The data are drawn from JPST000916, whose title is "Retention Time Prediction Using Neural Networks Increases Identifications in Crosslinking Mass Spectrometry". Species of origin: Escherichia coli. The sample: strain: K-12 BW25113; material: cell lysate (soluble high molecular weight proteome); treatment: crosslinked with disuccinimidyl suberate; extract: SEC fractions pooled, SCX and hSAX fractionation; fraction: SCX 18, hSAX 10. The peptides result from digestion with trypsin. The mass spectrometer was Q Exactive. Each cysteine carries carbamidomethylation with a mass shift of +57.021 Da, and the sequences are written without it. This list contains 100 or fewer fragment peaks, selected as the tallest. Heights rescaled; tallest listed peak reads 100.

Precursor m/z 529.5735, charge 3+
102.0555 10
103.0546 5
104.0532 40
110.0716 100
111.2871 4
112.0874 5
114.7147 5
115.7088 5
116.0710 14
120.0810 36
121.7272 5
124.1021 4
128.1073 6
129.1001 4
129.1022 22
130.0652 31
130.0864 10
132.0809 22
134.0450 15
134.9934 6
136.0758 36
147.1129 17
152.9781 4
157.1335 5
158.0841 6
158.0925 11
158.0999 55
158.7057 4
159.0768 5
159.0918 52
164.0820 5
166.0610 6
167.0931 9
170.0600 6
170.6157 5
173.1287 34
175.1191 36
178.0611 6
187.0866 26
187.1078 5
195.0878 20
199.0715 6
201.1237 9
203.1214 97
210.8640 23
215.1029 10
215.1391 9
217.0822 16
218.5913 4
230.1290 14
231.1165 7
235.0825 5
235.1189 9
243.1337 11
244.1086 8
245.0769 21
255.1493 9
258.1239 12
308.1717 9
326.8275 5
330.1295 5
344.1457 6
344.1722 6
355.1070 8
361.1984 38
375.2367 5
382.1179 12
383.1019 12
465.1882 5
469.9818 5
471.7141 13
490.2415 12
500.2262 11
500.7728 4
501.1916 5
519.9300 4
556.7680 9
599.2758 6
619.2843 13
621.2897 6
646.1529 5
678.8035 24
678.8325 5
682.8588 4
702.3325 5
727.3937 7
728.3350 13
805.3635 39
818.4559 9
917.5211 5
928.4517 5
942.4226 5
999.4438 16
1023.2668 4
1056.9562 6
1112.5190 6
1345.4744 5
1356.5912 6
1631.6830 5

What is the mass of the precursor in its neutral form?
1585.699 Da [(m/z − 1.00728) × 3].

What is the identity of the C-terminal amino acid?
R (arginine).

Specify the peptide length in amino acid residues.
The peptide has 12 residues.

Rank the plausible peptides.
MVDELGHWEEWR - 99%

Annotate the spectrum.
ion	m/z
y1	175.1191
y2	361.1984
y3	490.2415
y4	619.2843
y5	805.3635
y6	942.4226
y6 2+	471.7141
y7	999.4438
y7 2+	500.2262
y8	1112.5190
y8 2+	556.7680
y9 2+	621.2897
y10	1356.5912
y10 2+	678.8035
y11 2+	728.3350
b2	231.1165
y1-NH3	158.0925
y2-NH3	344.1722
a2	203.1214
internal GH-CO	167.0931
internal VD-CO	187.1078
internal GH	195.0878
internal VD	215.1029
internal EL-CO	215.1391
internal DE-CO	217.0822
internal EL	243.1337
internal DE	245.0769
internal LGH	308.1717
internal VDE	344.1457
immonium E	102.0555
immonium M	104.0532
immonium H	110.0716
immonium R-NH3	112.0874
immonium W	159.0918

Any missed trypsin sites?
Missed cleavages: none.

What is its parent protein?
Uncharacterized electron transport protein YkgF (ykgF, P77536), residues 41 to 52.